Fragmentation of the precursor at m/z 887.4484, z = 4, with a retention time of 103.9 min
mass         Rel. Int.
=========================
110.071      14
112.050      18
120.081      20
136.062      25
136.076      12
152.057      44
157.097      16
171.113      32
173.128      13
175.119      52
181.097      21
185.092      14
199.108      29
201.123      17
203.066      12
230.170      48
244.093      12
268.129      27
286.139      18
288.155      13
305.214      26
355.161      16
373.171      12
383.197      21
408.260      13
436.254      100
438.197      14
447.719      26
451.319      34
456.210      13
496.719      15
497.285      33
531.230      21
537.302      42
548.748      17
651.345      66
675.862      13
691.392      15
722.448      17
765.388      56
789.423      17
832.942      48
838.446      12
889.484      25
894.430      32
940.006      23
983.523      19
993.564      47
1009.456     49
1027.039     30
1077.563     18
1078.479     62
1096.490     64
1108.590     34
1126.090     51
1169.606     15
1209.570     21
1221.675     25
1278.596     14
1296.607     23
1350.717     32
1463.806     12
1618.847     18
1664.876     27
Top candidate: [TMTpro]-MTNNEDSLSPTSSTLSNLELDAAEK[TMTpro]DR (very high, 99%)
Mods: a TMTpro tag on the N-terminus and a TMTpro tag on K25
Theoretical neutral mass: 3545.7652 Da
Precursor mass error: -0.2 ppm
Matched intensity: 77%
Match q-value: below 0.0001
From protein: Myocardin-related transcription factor B (MRTFB, Q9ULH7)
Organism: Homo sapiens
Residues the ladder does not order: A22-E24, K25-D26
Labelled peaks: b1 at 436.254 | b3 at 651.345 | b7 at 1096.490 | b7-H2O at 1078.479 | b4 at 765.388 | y1 at 175.119 | y18^2+ at 1126.090 | b6 at 1009.456 | y12^2+ at 832.942 | y6 at 993.564 | b2 at 537.302 | y7 at 1108.590 | y6^2+ at 497.285 | b5 at 894.430 | y9 at 1350.717 | int. PT-CO at 171.113 | y16^2+ at 1027.039 | int. PT at 199.108 | int. SPT-H2O at 268.129 | y12 at 1664.876 | whole tag at 305.214 | y8 at 1221.675 | y13^2+ at 889.484 | y14^2+ at 940.006 | b9 at 1296.607 | int. PT-H2O at 181.097 | b8 at 1209.570 | y15^2+ at 983.523 | y17^2+ at 1077.563 | int. SPT at 286.139 | y3 at 722.448 | y11^2+ at 789.423 | int. SL at 201.123 | int. SP-CO at 157.097 | y19^2+ at 1169.606 | int. SP at 185.092 | b9-H2O at 1278.596 | y9^2+ at 675.862 | int. SLS at 288.155 | a1 at 408.260 | int. SL-CO at 173.128 | int. NE at 244.093 | int. DS at 203.066 | y10 at 1463.806 | int. SPTS at 373.171

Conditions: organism=Homo sapiens. Enzymatic digestion was performed using trypsin. Mass spectrometer: Orbitrap Exploris 480. Fragmentation method: HCD.